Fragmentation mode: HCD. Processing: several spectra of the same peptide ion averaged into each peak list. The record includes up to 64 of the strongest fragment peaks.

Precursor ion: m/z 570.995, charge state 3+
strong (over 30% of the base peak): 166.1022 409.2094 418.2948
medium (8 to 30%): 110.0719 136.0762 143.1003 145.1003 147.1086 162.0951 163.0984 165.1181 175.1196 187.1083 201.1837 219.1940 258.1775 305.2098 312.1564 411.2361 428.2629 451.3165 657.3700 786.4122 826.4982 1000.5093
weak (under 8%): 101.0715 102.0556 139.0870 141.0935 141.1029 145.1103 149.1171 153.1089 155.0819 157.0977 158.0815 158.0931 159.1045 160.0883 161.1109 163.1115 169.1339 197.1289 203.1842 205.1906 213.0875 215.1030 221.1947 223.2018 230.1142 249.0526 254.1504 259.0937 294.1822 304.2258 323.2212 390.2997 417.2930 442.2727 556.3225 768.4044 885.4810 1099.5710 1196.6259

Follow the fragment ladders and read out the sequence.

A precursor at m/z 570.995 with charge 3+ means a neutral mass of 1709.963 Da.

In the y series, reading runs from the C-terminus and begins at water plus a proton (19.018):
y1 175.1196: +156.1018 = R
y 428.2629: +253.1433 = possibly P + R (order not shown)
y 556.3225: +128.0596 = Q
y 657.3700: +101.0475 = T
y 786.4122: +129.0422 = E
y 885.4810: +99.0688 = V
y 1000.5093: +115.0283 = D
y 1099.5710: +99.0617 = V
y 1196.6259: +97.0549 = P
The last y ion falls 514.34 short of MH+, which corresponds to possibly L/I + P, after taking off the terminal +304.21 (order not shown)

Reading from the N-terminal end, the b series starts at a proton (1.007):
b1 418.2948: +417.2875 = L/I with the terminal +304.21
b 826.4982: +408.2034 = an unread stretch

b 418.2948 plus y 1196.6259 differs from the neutral mass plus two protons by 97.06 = P

Sequence with mass gaps: [iTRAQ8plex]-LPPVDVETQ{253.1433}R. Mass does not tell L from I, so L stands for either.

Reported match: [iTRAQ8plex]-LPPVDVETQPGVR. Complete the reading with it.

253.1433: PGV, 253.143 by calculation
Total: 1709.962 Da calculated, 1709.963 Da from the precursor.

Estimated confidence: near certain
Peaks accounted for: 101.0715 is imm Q | 102.0556 is imm E | 155.0819 is int PG | 157.0977 is int GV | 158.0931 is y1-17 | 169.1339 is int PV-28 | 175.1196 is y1 | 187.1083 is int VD-28 | 197.1289 is int PV | 215.1030 is int VD | 230.1142 is int TQ | 254.1504 is int PGV | 294.1822 is int PPV | 305.2098 is cleaved tag | 312.1564 is int PVD | 390.2997 is a1 | 409.2094 is int PPVD | 411.2361 is y4-17 | 418.2948 is b1 | 428.2629 is y4 | 556.3225 is y5 | 657.3700 is y6 | 768.4044 is y7-18 | 786.4122 is y7 | 826.4982 is b5 | 885.4810 is y8 | 1000.5093 is y9 | 1099.5710 is y10 | 1196.6259 is y11